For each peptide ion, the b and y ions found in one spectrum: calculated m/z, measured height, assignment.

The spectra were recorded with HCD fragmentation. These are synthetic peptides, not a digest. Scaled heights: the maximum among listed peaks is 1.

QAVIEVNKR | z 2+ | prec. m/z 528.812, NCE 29
175.119/0.27 "y1"
200.103/0.48 "b2"
299.171/0.48 "b3"
303.214/0.04 "y2"
323.188/0.08 "y5++"
379.730/0.28 "y6++"
412.255/0.05 "b4"
417.257/0.19 "y3"
429.264/0.29 "y7++"
464.782/0.18 "y8++"
516.325/0.44 "y4"
645.368/0.91 "y5"
758.452/1.00 "y6"
857.520/0.71 "y7"
928.557/0.11 "y8"

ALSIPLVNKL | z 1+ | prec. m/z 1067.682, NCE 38
185.128/0.88 "b2"
260.197/0.32 "y2"
272.160/1.00 "b3"
374.240/0.34 "y3"
473.308/0.30 "y4"
482.297/0.15 "b5"
683.445/0.28 "y6"

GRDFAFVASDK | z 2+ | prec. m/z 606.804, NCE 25
147.113/0.62 "y1"
214.130/0.12 "b2"
262.140/0.41 "y2"
329.157/0.14 "b3"
349.172/0.73 "y3"
397.203/0.12 "b7++"
420.209/0.62 "y4"
432.722/0.08 "b8++"
476.238/0.04 "b9++"
519.277/0.21 "y5"
547.262/0.12 "b5"
666.346/0.19 "y6"
694.331/0.44 "b6"
737.383/0.08 "y7"
793.399/0.71 "b7"
864.436/0.81 "b8"
884.451/0.14 "y8"
951.468/0.45 "b9"
999.478/0.22 "y9"
1066.495/1.00 "b10"

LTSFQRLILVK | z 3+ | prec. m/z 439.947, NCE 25
147.113/0.07 "y1"
215.139/0.11 "b2"
246.181/0.05 "y2"
359.265/0.03 "y3"
435.300/0.02 "y7++"
480.287/0.01 "b8++"
508.834/0.06 "y8++"
552.350/1.00 "y9++"
602.874/0.88 "y10++"
846.483/0.02 "b7"
959.567/0.03 "b8"

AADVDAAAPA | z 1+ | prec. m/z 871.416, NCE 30
143.081/0.13 "b2"
187.108/0.37 "y2"
258.108/0.65 "b3"
258.145/0.08 "y3"
329.182/0.17 "y4"
357.177/0.28 "b4"
472.204/0.49 "b5"
543.241/0.78 "b6"
614.278/1.00 "b7"
685.315/0.27 "b8"

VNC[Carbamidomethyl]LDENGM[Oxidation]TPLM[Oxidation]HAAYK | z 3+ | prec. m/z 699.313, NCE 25
147.113/0.06 "y1"
214.119/0.43 "b2"
310.176/0.06 "y2"
374.149/0.33 "b3"
381.213/0.04 "y3"
452.250/0.03 "y4"
473.744/0.13 "y8++"
487.233/0.05 "b4"
524.268/0.03 "y9++"
589.309/0.03 "y5"
597.786/0.02 "y10++"
602.260/0.04 "b5"
626.297/0.11 "y11++"
683.318/0.18 "y12++"
736.345/0.04 "y6"
747.839/0.24 "y13++"
805.353/1.00 "y14++"
861.895/0.64 "y15++"
902.367/0.02 "b8"
941.910/0.85 "y16++"
946.482/0.18 "y8"
998.932/0.19 "y17++"
1047.529/0.06 "y9"
1194.565/0.01 "y10"
1251.586/0.03 "y11"

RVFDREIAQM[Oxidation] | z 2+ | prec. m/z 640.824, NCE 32
166.053/0.26 "y1"
256.177/0.05 "b2"
294.112/0.09 "y2"
337.690/0.09 "b5++"
365.149/0.07 "y3"
402.212/0.31 "b6++"
403.245/0.07 "b3"
458.754/0.14 "b7++"
478.233/0.02 "y4"
494.272/0.26 "b8++"
518.272/0.97 "b4"
558.301/1.00 "b9++"
674.373/0.05 "b5"
763.377/0.24 "y6"
878.404/0.02 "y7"
987.537/0.02 "b8"
1025.472/0.05 "y8"
1115.596/0.02 "b9"
1124.541/0.05 "y9"

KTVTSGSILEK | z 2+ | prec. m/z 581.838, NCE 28
147.113/0.18 "y1"
230.150/0.14 "b2"
276.155/0.15 "y2"
329.218/0.09 "b3"
389.239/0.12 "y3"
430.266/0.04 "b4"
444.263/0.02 "b9++"
502.324/0.04 "y4"
508.785/0.03 "b10++"
517.298/0.03 "b5"
574.320/0.02 "b6"
589.356/0.02 "y5"
646.377/0.14 "y6"
661.352/0.05 "b7"
733.409/0.26 "y7"
774.436/0.18 "b8"
834.457/0.65 "y8"
887.520/0.19 "b9"
933.525/0.78 "y9"
1016.562/0.31 "b10"
1034.573/1.00 "y10"

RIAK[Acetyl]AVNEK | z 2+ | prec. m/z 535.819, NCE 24
147.113/0.63 "y1"
276.155/0.39 "y2"
291.690/0.06 "b5++"
341.230/0.16 "b3"
390.198/0.40 "y3"
398.245/0.06 "b7++"
462.767/0.30 "b8++"
511.335/0.24 "b4"
560.304/0.16 "y5"
582.372/0.31 "b5"
681.441/0.99 "b6"
730.409/0.06 "y6"
795.484/0.62 "b7"
914.531/0.09 "y8"
924.526/1.00 "b8"

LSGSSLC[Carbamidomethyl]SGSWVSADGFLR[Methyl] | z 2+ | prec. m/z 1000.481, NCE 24
189.135/0.05 "y1"
432.209/0.08 "b5"
506.309/0.23 "y4"
545.293/0.13 "b6"
621.336/0.22 "y5"
692.373/0.20 "y6"
779.405/1.00 "y7"
792.356/0.05 "b8"
878.473/0.52 "y8"
900.423/0.41 "y17++"
936.409/0.09 "b10"
943.939/0.16 "y18++"
1064.552/0.43 "y9"
1151.584/0.22 "y10"
1208.606/0.44 "y11"
1221.557/0.26 "b12"
1295.638/0.61 "y12"
1455.669/0.57 "y13"
1568.753/0.07 "y14"